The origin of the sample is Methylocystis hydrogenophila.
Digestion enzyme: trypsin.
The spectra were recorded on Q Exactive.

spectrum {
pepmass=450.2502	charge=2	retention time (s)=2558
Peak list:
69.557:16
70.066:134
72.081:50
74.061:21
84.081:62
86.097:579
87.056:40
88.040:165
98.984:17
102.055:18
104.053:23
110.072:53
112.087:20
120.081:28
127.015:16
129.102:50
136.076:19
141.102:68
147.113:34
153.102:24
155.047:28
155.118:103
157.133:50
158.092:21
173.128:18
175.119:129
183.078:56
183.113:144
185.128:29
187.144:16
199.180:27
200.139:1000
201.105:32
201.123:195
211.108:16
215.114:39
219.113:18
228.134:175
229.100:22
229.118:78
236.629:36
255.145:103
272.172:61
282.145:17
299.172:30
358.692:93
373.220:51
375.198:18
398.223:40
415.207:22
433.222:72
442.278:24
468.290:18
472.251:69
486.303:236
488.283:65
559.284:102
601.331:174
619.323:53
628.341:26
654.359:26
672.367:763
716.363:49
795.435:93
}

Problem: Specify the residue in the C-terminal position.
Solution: Arginine, symbol R.

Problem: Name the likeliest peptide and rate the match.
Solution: NIADLTPR
Confidence: near certain

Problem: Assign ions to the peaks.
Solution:
200.139  a2
672.367  y6
86.097  imm. L/I
486.303  y4
201.123  DL-CO internal
228.134  b2
601.331  y5
88.040  imm. D
70.066  imm. P
175.119  y1
255.145  y2-NH3
229.118  DL internal
272.172  y2
373.220  y3
157.133  IA-CO internal
87.056  a1
299.172  b3
185.128  IA internal
654.359  y6-H2O
158.092  y1-NH3
74.061  imm. T
112.087  imm. R-NH3
468.290  y4-H2O
282.145  b3-NH3
211.108  b2-NH3

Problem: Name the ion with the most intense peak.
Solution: The m/z 200.139 peak is a2, meaning the first 2 residues (NI), charge 1+, minus CO.